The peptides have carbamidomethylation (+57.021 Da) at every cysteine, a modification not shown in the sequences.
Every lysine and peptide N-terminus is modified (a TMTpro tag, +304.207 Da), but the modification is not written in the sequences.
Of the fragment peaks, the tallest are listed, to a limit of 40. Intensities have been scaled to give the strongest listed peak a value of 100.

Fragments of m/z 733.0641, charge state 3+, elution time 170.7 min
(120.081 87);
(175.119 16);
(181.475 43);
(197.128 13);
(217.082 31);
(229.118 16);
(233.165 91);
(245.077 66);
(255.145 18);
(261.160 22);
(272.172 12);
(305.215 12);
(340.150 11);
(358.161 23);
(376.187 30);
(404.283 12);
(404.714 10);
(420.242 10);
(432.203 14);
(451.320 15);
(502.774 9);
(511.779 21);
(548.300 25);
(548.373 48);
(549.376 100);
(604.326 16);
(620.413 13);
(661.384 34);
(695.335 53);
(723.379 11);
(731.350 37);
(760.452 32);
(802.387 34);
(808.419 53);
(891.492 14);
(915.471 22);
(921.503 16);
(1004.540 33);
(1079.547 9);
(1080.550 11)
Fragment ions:
* 175.12 = y1+ +R
* 272.17 = y2+ +P
* 432.20 = y3+ +C
* 731.35 = y6+ +GIE
* 802.39 = y7+ +A
* 915.47 = y8+ +L
* 695.34 = b3+ +ETC
* 808.42 = b4+ +L
* 921.50 = b5+ +I
* 255.15 = y2-NH3+
* 1004.54 = b6-H2O+
* 120.08 = imm(F)
* 305.22 = whole tag
Candidate: ETCLITFLLAGIECPR, probability 99%
Mods: only the fixed ones | Molecular formula: C91[13C]7H162N22[15N]2O28S2 | Share of listed intensity explained: 36% | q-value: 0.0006 | Residues the ladder does not order: E1-C3, T6-L8, G11-E13
Another precursor seems to contribute: DQLVMLLDQINSTFVR [z=3] - b2+ 548.30, b3+ 661.38, y6+ 723.38, b4+ 760.45, b5+ 891.49, y9+ 1079.55

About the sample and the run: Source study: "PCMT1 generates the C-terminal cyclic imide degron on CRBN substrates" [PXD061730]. Species in the dataset: Homo sapiens and Mus musculus. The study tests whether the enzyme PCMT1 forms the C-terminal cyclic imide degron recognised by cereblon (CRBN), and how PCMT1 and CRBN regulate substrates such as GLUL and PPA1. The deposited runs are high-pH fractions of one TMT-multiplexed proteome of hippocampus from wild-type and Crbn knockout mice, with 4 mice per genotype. Sample details: run type: fraction series; material: hippocampus; tmt channels: wild type and Crbn knockout mice (4 each); fraction: 14. Protein cleavage by trypsin. Peptides were fragmented with HCD and the spectra were recorded on Orbitrap Eclipse.